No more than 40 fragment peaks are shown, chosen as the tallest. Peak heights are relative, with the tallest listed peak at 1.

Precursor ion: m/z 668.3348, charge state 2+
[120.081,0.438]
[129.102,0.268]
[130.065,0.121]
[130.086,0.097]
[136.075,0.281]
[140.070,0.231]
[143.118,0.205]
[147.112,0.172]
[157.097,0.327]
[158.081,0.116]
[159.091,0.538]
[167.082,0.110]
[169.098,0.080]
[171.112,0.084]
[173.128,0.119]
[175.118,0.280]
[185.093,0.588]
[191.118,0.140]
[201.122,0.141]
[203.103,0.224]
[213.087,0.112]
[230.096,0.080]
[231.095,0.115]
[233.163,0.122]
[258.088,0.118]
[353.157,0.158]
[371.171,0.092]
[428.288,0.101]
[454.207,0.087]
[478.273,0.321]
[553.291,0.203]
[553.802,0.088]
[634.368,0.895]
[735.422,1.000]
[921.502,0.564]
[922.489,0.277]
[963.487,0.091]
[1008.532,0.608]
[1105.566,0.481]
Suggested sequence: ETPSWTGVGFVR
Match probability: 99%
Next best: none found
Mods: none
Error: -5.1 ppm
Explained intensity: 73%
Protein: Laminin subunit beta-2 (Lamb2, P15800)
Residues: 593-604
Species: Rattus norvegicus
Fragment annotation: 735.422 y7 | 634.368 y6 | 1008.532 y9 | 185.093 internal-PS | 921.502 y8 | 159.091 W immonium | 1105.566 y10 | 120.081 F immonium | 157.097 internal-GV | 478.273 y4 | 175.118 y1 | 129.102 internal-GV-28 | 203.103 a2 | 553.291 y10^2 | 353.157 internal-PSW-18 | 231.095 b2 | 213.087 b2-18 | 167.082 internal-PS-18 | 371.171 internal-PSW

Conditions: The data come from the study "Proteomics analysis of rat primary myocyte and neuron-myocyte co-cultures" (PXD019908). Material from Rattus norvegicus was analysed. Proteolysis was carried out with trypsin. Spectra from Q Exactive.